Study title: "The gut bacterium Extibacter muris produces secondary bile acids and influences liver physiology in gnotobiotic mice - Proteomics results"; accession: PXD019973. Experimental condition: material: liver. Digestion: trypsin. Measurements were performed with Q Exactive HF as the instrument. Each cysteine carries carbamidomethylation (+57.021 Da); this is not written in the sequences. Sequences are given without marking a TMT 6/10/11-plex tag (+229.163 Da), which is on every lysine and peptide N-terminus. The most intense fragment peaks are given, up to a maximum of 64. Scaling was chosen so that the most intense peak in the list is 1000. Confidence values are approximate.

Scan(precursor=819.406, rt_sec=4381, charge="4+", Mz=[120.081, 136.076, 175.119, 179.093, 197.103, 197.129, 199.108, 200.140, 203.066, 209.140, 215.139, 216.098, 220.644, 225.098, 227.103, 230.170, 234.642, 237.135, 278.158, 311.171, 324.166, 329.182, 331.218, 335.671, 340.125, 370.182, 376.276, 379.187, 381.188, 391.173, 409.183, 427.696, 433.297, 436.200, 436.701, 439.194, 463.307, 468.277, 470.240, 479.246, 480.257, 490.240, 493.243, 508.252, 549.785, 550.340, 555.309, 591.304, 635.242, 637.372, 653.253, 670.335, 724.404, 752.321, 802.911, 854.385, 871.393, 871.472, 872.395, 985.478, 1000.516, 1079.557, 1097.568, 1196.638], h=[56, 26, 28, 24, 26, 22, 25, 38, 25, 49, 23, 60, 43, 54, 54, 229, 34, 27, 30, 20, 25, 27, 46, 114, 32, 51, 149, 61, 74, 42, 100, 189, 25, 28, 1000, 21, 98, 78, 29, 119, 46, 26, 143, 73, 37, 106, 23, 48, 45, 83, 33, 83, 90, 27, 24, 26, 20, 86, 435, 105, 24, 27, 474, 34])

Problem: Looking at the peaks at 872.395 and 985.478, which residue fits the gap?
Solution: Measured gap 113.083 versus residue mass 113.084: a match to leucine or isoleucine (L/I).

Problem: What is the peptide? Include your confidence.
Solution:
1. THSDSDILTNIEDPSSHVPEFSSSSK, probability 99%

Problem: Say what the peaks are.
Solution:
m/z 120.081: imm. F
m/z 197.103: int(HS-CO)
m/z 197.129: int(VP)
m/z 199.108: int(PE-CO)
m/z 203.066: int(SD)
m/z 209.140: int(HV-CO)
m/z 215.139: int(LT)
m/z 216.098: int(TN)
m/z 225.098: int(HS)
m/z 227.103: int(PE)
m/z 230.170: cleaved tag
m/z 234.642: b2++
m/z 237.135: int(HV)
m/z 278.158: b3++
m/z 311.171: int(LTN-H2O)
m/z 324.166: int(SHV)
m/z 329.182: int(LTN)
m/z 331.218: b1
m/z 335.671: b4++
m/z 340.125: int(HSD)
m/z 370.182: b5-H2O++
m/z 376.276: y1
m/z 379.187: b5++
m/z 409.183: int(PSSH)
m/z 427.696: b6-H2O++
m/z 436.701: b6++
m/z 463.307: y2
m/z 468.277: b2
m/z 493.243: b7++
m/z 508.252: int(PSSHV)
m/z 549.785: b8++
m/z 550.340: y3
m/z 555.309: b3
m/z 591.304: b9-H2O++
m/z 637.372: y4
m/z 670.335: b4
m/z 724.404: y5
m/z 802.911: y13++
m/z 854.385: b6-H2O
m/z 871.472: y6
m/z 872.395: b6
m/z 985.478: b7
m/z 1000.516: y7
m/z 1079.557: y8-H2O
m/z 1097.568: y8
m/z 1196.638: y9